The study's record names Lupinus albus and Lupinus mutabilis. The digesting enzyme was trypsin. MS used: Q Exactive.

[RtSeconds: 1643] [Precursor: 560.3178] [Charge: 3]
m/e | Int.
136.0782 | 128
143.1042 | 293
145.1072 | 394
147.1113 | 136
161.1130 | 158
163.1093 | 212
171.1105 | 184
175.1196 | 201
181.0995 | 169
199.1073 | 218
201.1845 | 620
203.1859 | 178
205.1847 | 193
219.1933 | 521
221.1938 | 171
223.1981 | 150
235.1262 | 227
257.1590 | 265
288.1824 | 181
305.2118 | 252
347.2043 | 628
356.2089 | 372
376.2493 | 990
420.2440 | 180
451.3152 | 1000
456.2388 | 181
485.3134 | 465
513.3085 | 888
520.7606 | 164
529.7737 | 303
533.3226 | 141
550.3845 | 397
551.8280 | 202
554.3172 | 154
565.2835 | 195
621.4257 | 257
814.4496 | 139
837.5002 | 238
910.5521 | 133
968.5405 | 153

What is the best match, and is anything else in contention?
1) (itraq8)-AHPTMSEAVK(itraq8) [0.99]

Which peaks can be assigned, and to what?
181.10 [int(PT-H2O)] | 199.11 [int(PT)] | 257.16 [b2(2+)] | 305.21 [intact tag] | 347.20 [b4-H2O(2+)] | 356.21 [b4(2+)] | 376.25 [b1] | 451.32 [y1] | 456.24 [b6-H2O(2+)] | 485.31 [a2] | 513.31 [b2] | 520.76 [b7-H2O(2+)] | 529.77 [b7(2+)] | 550.38 [y2] | 554.32 [precursor-H2O(3+)] | 565.28 [b8(2+)] | 621.43 [y3] | 837.50 [y5] | 968.54 [y6]